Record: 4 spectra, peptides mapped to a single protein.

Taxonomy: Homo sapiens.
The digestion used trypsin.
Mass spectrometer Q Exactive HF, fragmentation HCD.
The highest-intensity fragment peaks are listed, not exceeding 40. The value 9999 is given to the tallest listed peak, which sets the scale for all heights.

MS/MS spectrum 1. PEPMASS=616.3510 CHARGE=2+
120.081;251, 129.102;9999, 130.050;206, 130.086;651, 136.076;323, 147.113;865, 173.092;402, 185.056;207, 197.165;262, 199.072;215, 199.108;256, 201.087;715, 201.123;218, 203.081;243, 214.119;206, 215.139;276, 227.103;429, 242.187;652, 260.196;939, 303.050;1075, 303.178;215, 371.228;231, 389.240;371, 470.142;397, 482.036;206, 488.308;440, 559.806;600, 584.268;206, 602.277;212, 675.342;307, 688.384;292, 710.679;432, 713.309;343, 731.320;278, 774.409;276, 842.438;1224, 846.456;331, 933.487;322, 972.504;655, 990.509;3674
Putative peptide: IKGSGTAEVELK
Match confidence: secure
Assigned peaks:
* 147.113 = y1 +K
* 260.196 = y2 +L
* 389.240 = y3 +E
* 488.308 = y4 +V
* 688.384 = y6 +AE
* 846.456 = y8 +GT
* 933.487 = y9 +S
* 990.509 = y10 +G
* 559.806 = y11++ +K
* 242.187 = b2 +IK
* 972.504 = b10
* 129.102 = y1-H2O
* 130.086 = y1-NH3
* 371.228 = y3-H2O

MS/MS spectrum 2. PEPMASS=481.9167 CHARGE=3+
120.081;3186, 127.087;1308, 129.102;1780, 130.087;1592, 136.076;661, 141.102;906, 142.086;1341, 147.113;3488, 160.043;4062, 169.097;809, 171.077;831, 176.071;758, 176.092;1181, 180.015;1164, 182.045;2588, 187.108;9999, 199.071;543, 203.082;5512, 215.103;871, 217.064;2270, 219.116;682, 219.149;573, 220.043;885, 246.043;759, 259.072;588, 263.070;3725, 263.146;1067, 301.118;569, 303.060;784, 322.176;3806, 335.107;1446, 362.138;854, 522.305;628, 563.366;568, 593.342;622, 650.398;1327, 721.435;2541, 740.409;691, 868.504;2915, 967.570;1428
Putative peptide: DVDM[+15.9949]VFASFIRK
Match confidence: secure
Assigned peaks:
* 147.113 = y1 +K
* 563.366 = y4 +FIR
* 650.398 = y5 +S
* 721.435 = y6 +A
* 868.504 = y7 +F
* 967.570 = y8 +V
* 215.103 = b2 +DV
* 129.102 = y1-H2O
* 130.087 = y1-NH3
* 187.108 = a2
* 362.138 = internal VDM[+15.9949]
* 120.081 = imm(F)

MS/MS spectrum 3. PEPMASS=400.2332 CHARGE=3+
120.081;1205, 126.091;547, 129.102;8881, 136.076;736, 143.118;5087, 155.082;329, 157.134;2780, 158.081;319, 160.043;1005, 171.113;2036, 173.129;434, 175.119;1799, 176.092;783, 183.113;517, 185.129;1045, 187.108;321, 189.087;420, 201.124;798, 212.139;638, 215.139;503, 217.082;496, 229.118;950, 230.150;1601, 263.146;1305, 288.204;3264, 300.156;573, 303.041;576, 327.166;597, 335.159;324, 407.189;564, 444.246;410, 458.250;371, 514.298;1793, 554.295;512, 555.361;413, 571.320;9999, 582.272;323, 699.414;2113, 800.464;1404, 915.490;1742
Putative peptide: VALDTKGPEIR
Match confidence: secure
Assigned peaks:
* 175.119 = y1 +R
* 288.204 = y2 +I
* 514.298 = y4 +PE
* 571.320 = y5 +G
* 699.414 = y6 +K
* 800.464 = y7 +T
* 915.490 = y8 +D
* 458.250 = y8++
* 171.113 = b2 +VA
* 554.295 = y5-NH3
* 143.118 = a2
* 155.082 = internal GP
* 157.134 = internal AL-CO
* 185.129 = internal AL
* 189.087 = internal DT-CO
* 201.124 = internal LD-CO
* 212.139 = internal TK-H2O
* 217.082 = internal DT
* 229.118 = internal LD
* 230.150 = internal TK
* 300.156 = internal ALD

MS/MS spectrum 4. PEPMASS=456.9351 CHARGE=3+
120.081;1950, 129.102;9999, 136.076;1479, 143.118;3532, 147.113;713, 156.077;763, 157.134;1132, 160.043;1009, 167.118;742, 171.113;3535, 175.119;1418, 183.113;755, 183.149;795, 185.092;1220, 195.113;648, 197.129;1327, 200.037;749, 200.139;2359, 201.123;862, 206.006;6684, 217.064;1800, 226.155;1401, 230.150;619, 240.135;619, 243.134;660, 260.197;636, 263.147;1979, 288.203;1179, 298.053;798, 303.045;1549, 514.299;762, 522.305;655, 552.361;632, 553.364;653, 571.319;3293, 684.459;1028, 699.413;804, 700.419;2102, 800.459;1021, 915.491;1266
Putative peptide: VAVALDTKGPEIR
Match confidence: secure
Assigned peaks:
* 175.119 = y1 +R
* 288.203 = y2 +I
* 514.299 = y4 +PE
* 571.319 = y5 +G
* 699.413 = y6 +K
* 800.459 = y7 +T
* 915.491 = y8 +D
* 171.113 = b2 +VA
* 143.118 = a2

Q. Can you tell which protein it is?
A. Pyruvate kinase PKM (PKM, P14618).

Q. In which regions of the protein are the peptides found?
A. VAVALDTKGPEIR (108-120), VALDTKGPEIR (110-120), IKGSGTAEVELK (124-135), DVDMVFASFIRK (236-247).

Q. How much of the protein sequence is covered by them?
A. That is 37 of 531 residues, so 7%.